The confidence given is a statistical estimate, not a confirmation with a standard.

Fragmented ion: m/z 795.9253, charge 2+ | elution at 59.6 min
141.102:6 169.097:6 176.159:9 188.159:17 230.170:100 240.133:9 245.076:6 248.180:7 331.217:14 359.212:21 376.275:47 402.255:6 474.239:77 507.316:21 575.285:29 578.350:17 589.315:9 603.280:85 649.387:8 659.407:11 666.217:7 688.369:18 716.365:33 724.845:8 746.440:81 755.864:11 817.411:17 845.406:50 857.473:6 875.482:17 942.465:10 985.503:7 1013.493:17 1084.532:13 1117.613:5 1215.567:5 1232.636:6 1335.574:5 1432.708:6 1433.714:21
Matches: {"[TMT6plex]-EDEIEPAAMK[TMT6plex]": "99%"}
Elemental formula: C63[13C]8H117N13[15N]2O23S; Calculated mass: 1589.8377 Da; Explained intensity: 86%; Bond coverage: 9 of 9; Source protein: Nucleolin (NCL, P19338); Precursor neutral mass: 1589.836 Da; Cleavage: one end was not made by the enzyme; Stretches of unproven order: none
Peaks accounted for: 230.170 = whole tag, 603.280 = b(3), 746.440 = y(5), 474.239 = b(2), 845.406 = b(5), 376.275 = y(1), 716.365 = b(4), 575.285 = a(3), 359.212 = b(1), 507.316 = y(2), 688.369 = a(4), 1013.493 = b(7), 578.350 = y(3), 817.411 = a(5), 875.482 = y(6), 331.217 = a(1), 1084.532 = b(8), 942.465 = b(6), 240.133 = internal PAA, 649.387 = y(4), 985.503 = a(7), 169.097 = internal PA, 1232.636 = y(9), 857.473 = y(6)-H2O, 245.076 = internal DE, 141.102 = internal PA-CO, 1117.613 = y(8), 1215.567 = b(9)

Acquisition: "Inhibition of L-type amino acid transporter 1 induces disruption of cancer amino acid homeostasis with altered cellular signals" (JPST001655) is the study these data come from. The sample was prepared from Homo sapiens. Experimental condition: material: biliary tract cancer cells; strain: KKU-055; time: 30 min; extract: Fe(III)-IMAC phosphopeptide enrichment. Protein cleavage by trypsin. Note that the instrument was Q Exactive.